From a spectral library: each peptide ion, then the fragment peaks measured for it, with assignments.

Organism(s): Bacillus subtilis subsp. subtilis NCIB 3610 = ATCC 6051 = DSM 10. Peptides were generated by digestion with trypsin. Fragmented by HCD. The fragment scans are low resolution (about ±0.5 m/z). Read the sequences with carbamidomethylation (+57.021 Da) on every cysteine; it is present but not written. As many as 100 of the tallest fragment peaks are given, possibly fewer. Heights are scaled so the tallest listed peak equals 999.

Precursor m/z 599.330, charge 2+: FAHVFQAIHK
(209.14, 504);(210.07, 51);(219.20, 65) b2;(226.21, 111);(227.21, 74);
(228.18, 50);(229.14, 40);(237.13, 345);(237.95, 41);(243.13, 44);
(244.17, 117);(245.16, 60);(248.20, 62);(251.18, 74);(261.19, 225);
(262.14, 140);(266.15, 407) y2-H2O;(267.16, 44);(276.13, 72);(284.20, 679) y2;
(285.09, 66);(308.19, 97);(310.25, 38);(311.22, 48);(312.22, 72);
(322.10, 51);(328.19, 30) a3;(336.30, 37);(338.14, 216) b3-H2O;(339.18, 90);
(340.13, 53);(347.16, 130);(356.16, 999) b3;(357.16, 189) b3 13C;(365.97, 69);
(374.22, 37);(375.21, 142);(384.20, 53);(397.27, 88) y3;(408.42, 59);
(417.31, 73);(426.28, 92);(427.16, 145) a4;(432.11, 40);(433.20, 37);
(446.18, 108);(450.20, 37);(452.90, 64);(455.22, 305) b4;(456.23, 41) b4 13C;
(460.15, 46);(468.22, 119) y4;(469.25, 31) y4 13C;(481.56, 119);(490.41, 830) y8²⁺;
(512.21, 63);(516.95, 36);(526.15, 252);(530.98, 41);(535.36, 93);
(559.24, 35);(569.18, 62);(574.27, 30);(578.18, 39);(579.22, 49);
(581.86, 187);(583.24, 134);(584.35, 30);(590.22, 51);(590.87, 40);
(596.21, 79);(597.26, 133);(602.20, 84) b5;(603.21, 34) b5 13C;(615.23, 67);
(654.24, 46);(668.43, 69);(696.27, 243);(697.33, 53);(702.24, 33);
(714.26, 36);(725.26, 90);(726.24, 30);(730.53, 114);(743.28, 627) y6;
(744.32, 173) y6 13C;(767.25, 40);(773.32, 40);(784.20, 31);(801.37, 280) b7;
(802.41, 75) b7 13C;(824.31, 40);(833.32, 45);(842.40, 433) y7;(843.48, 138) y7 13C;
(886.35, 35);(914.41, 169) b8;(915.39, 63) b8 13C;(979.51, 86) y8;(980.45, 38) y8 13C
Reliability: high, 99%

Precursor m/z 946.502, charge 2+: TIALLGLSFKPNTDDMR
(201.07, 76);(215.18, 145) b2;(216.38, 42);(217.19, 352);(226.19, 181);
(227.11, 214);(227.98, 41);(232.15, 47);(243.03, 44);(244.06, 67);
(245.15, 300);(246.11, 54);(260.12, 45);(268.15, 46) b3-H2O;(275.20, 42);
(276.13, 49);(284.12, 63);(286.23, 400) b3;(287.24, 45);(298.15, 68);
(306.20, 289) y2;(315.21, 53);(316.19, 152);(324.22, 45);(325.20, 58);
(328.16, 54);(332.27, 49);(334.26, 60);(337.09, 73);(338.29, 51);
(341.21, 49);(344.19, 55);(348.14, 59);(349.10, 45);(354.15, 117);
(355.19, 132);(356.06, 48);(360.21, 63);(371.19, 69) a4;(372.16, 999);
(373.21, 592);(374.19, 48);(381.19, 73) b4-H2O;(399.18, 230) b4;(413.08, 43);
(421.08, 92) y3;(424.65, 45);(431.13, 176);(438.13, 68);(449.09, 41);
(452.19, 193);(453.08, 64);(456.26, 52);(468.30, 43);(483.14, 43);
(484.37, 55) a5;(486.17, 62);(490.15, 44);(500.08, 101);(501.13, 52);
(502.30, 75);(509.96, 40);(525.14, 42);(528.24, 59);(546.21, 168);
(547.19, 73);(551.11, 69);(562.12, 55);(565.18, 85);(569.18, 77);
(574.13, 47);(575.07, 55);(580.31, 46);(581.07, 52);(598.20, 395);
(599.21, 676);(675.27, 85);(676.28, 43);(681.90, 48);(690.90, 79);
(693.29, 59);(702.41, 57);(746.35, 195);(800.84, 45);(803.62, 47);
(810.37, 54);(817.33, 74);(839.45, 92) y15²⁺;(848.31, 357) y7;(849.43, 41) y7 13C;
(928.38, 396);(937.37, 63);(957.54, 71);(976.38, 95) y8;(1036.60, 47);
(1054.42, 647);(1055.42, 211);(1056.26, 44);(1123.48, 93) y9;(1124.38, 41) y9 13C
Reliability: high, 99%